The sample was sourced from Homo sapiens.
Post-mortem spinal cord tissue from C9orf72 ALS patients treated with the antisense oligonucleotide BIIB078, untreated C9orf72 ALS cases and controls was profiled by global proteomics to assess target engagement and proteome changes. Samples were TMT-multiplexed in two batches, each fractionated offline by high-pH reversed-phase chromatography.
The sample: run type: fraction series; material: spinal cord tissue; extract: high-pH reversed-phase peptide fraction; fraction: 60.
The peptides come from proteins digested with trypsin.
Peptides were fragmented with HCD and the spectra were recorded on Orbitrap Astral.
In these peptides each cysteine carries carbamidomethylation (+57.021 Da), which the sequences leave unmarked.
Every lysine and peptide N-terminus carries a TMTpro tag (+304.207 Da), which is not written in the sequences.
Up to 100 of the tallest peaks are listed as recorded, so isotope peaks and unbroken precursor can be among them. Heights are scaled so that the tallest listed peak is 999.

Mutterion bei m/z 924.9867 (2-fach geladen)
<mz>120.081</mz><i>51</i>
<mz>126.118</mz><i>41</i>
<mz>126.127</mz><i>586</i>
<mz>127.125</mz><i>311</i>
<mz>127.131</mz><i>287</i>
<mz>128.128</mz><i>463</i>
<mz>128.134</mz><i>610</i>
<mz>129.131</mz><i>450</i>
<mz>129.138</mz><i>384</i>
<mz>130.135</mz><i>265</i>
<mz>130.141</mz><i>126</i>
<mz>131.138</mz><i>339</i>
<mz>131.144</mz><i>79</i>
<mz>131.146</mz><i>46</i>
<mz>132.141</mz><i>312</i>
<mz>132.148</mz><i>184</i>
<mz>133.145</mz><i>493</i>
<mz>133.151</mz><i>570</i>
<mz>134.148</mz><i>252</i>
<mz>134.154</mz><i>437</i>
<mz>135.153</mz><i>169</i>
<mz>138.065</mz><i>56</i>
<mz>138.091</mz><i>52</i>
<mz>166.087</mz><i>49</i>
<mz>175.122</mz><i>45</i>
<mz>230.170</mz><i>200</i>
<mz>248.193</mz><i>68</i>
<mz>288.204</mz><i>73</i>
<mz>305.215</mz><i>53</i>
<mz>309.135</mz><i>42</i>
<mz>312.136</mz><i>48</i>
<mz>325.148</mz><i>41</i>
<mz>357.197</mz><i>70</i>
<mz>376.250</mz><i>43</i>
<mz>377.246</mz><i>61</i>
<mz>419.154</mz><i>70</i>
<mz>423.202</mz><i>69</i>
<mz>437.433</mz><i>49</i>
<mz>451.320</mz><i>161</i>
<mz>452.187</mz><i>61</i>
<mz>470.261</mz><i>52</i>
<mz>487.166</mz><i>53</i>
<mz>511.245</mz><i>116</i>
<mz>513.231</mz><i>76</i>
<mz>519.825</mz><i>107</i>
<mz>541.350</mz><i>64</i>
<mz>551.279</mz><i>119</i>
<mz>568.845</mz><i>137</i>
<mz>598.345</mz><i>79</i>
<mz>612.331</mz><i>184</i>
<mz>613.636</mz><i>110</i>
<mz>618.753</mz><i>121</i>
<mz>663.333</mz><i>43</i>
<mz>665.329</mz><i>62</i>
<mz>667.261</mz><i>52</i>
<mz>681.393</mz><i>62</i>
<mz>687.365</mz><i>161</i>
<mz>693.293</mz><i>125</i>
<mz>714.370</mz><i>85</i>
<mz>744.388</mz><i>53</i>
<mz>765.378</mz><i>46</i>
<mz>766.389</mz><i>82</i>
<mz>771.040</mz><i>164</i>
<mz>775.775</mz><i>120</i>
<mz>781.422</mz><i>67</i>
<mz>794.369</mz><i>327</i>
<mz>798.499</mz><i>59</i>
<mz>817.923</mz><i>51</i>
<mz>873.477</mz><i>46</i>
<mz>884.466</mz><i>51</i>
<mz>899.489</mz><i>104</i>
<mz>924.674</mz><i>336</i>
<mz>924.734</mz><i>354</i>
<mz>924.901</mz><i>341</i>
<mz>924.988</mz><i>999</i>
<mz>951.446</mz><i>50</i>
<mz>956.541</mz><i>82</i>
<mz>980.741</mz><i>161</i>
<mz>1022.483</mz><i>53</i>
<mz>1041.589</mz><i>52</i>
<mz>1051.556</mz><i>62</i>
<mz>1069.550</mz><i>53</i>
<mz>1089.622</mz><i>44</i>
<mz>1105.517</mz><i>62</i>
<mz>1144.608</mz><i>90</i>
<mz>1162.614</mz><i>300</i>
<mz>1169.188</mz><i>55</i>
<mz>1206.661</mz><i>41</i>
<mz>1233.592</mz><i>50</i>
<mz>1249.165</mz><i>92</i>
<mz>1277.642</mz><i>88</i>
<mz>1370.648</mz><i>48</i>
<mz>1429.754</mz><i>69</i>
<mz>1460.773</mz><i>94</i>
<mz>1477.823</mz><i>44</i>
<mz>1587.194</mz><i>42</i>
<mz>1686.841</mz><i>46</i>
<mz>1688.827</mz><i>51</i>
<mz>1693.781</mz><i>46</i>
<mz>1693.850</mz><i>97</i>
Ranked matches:
- DMNEVETQFK, confident
Modified residues: only the fixed ones; Formula: C68[13C]14H131N15[15N]4O26S; Mass error: +0.2 ppm; Matched intensity: 58%; Bond coverage: 7 of 9; Protein: Endoplasmic reticulum aminopeptidase 1 (ERAP1, Q9NZ08); Position in protein: 691-700; Taxon: Homo sapiens; Stretches of unproven order: T7-F9
Matched peaks:
- 924.988: prec 2+
- 128.134: reporter
- 126.127: reporter
- 133.151: reporter
- 133.145: reporter
- 128.128: reporter
- 129.131: reporter
- 134.154: reporter
- 129.138: reporter
- 131.138: reporter
- 794.369: b_4
- 132.141: reporter
- 127.125: reporter
- 127.131: reporter
- 130.135: reporter
- 134.148: reporter
- 132.148: reporter
- 135.153: reporter
- 451.320: y_1
- 130.141: reporter
- 551.279: b_2
- 956.541: y_5
- 131.144: reporter
- 1429.754: y_9
- 665.329: b_3
- 1105.517: b_7-H2O
- 1022.483: b_6
- 305.215: tag ion
- 470.261: y_5-NH3 2+
- 120.081: F immonium
- 1233.592: b_8-H2O
- 131.146: reporter
- 126.118: reporter